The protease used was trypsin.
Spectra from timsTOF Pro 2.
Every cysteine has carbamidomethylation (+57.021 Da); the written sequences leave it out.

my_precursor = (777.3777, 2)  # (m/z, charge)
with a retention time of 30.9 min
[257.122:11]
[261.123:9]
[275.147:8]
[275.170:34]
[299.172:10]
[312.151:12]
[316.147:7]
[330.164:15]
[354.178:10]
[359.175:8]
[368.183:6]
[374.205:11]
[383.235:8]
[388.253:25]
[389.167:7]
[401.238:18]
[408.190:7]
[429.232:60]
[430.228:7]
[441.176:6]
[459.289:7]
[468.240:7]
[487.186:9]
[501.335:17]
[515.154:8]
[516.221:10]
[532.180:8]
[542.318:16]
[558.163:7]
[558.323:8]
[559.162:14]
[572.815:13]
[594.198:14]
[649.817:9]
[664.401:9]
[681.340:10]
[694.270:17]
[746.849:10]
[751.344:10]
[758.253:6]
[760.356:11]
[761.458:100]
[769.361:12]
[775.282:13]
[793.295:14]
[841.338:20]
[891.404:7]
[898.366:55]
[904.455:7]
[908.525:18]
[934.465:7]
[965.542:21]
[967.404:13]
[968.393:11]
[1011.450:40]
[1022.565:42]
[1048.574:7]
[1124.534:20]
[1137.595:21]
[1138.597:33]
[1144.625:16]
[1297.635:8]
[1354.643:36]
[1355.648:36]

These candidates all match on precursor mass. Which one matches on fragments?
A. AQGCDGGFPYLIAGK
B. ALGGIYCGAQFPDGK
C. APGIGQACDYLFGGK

Candidate A, AQGCDGGFPYLIAGK. Matches among the b and y ions: 14 for A, 1 for B and 0 for C.

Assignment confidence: 99%
Fragment ions:
257.122  b3
275.170  y3
374.205  int. PYL
388.253  y4
408.190  int. FPY
501.335  y5
515.154  b5-NH3
532.180  b5
558.323  int. PYLIA
664.401  y6
761.458  y7
775.282  b8-H2O
793.295  b8
908.525  y8
965.542  y9
1022.565  y10
1137.595  y11
1297.635  y12
1354.643  y13
1355.648  y13 iso1